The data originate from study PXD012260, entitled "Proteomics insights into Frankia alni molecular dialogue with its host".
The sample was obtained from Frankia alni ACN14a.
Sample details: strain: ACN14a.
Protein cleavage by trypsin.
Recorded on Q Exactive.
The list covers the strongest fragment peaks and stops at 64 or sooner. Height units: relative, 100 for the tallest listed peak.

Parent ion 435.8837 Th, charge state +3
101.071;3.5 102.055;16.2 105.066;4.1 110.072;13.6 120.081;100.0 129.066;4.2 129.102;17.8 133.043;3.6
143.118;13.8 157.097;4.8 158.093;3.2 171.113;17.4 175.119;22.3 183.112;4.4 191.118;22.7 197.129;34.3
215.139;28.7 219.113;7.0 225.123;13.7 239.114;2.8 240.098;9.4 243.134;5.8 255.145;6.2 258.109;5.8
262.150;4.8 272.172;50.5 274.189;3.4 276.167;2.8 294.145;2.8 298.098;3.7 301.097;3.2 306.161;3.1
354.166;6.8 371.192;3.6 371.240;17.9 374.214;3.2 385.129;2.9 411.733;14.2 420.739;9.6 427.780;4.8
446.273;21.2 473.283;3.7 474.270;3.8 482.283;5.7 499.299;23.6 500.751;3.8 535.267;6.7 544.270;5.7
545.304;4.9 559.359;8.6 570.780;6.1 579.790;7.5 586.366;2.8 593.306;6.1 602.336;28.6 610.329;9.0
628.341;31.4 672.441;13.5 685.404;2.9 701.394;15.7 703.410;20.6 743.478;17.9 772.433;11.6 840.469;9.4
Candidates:
#1 FASC(+57.02)HTGVGLTR (confidence 99%)
Molecular formula: C55H88N18O17S | Monoisotopic mass: 1304.6296 Da | Error: -0.2 ppm | Bond coverage: 8 of 11 | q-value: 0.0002 | Protein's organism: Frankia alni | Residues whose order the peaks leave open: T6-V8, G9-L10
Labelled peaks: 110.072 is H immonium | 120.081 is F immonium | 133.043 is C(cam) immonium | 158.093 is y1-NH3 | 175.119 is y1 | 191.118 is a2 | 219.113 is b2 | 276.167 is y2 | 371.240 is y3-H2O | 385.129 is int SC(+57.02)H | 411.733 is y8-H2O++ | 420.739 is y8++ | 446.273 is y4 | 500.751 is y9++ | 535.267 is y10-H2O++ | 544.270 is y10++ | 570.780 is y11-H2O++ | 579.790 is y11++ | 685.404 is y7-H2O | 703.410 is y7 | 840.469 is y8
Probably co-isolated: VAVGAAEVR [z=2] - 171.113 is b2 | 274.189 is y2 | 474.270 is y4 | 545.304 is y5 | 701.394 is y7 | 772.433 is y8